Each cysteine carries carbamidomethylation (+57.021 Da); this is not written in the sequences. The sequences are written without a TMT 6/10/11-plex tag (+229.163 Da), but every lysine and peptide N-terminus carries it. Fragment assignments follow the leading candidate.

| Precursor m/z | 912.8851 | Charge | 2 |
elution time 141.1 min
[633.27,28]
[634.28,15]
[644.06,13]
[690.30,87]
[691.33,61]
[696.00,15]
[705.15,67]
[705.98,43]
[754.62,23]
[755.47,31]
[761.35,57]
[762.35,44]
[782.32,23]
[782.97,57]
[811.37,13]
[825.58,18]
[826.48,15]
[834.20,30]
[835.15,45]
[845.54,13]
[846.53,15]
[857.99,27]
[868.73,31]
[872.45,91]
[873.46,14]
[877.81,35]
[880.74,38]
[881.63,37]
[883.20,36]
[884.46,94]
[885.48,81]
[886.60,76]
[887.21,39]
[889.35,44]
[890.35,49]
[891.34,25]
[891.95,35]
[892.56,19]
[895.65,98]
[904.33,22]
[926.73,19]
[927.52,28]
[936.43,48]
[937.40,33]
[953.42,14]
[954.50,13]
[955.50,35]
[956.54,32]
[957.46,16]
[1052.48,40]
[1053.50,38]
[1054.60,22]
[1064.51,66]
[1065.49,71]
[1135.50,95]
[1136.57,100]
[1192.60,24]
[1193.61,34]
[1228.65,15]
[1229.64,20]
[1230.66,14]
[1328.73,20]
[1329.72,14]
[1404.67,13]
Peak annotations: 633.27 (y5); 690.30 (y6); 761.35 (y7); 889.35 (y8); 936.43 (b6); 1064.51 (b7); 1135.50 (b8); 1192.60 (b9); 634.28 (y5 M+1); 937.40 (b6 M+1)
Peptide: SCGECIQAGPNCGW, 70%
Neutral mass: 1823.756 Da

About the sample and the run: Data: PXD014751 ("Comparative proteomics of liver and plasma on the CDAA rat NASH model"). Sample origin: Rattus norvegicus. Conditions of this sample: strain: Han Wistar (RjHan:WI); time: 12 weeks on diet; diet: CDAA and CSAA animals mixed in one TMT plex. The enzyme used for digestion was trypsin. The spectra come from Orbitrap Fusion Lumos, and fragmentation was by CID. The fragment scans are low resolution (about ±0.5 m/z).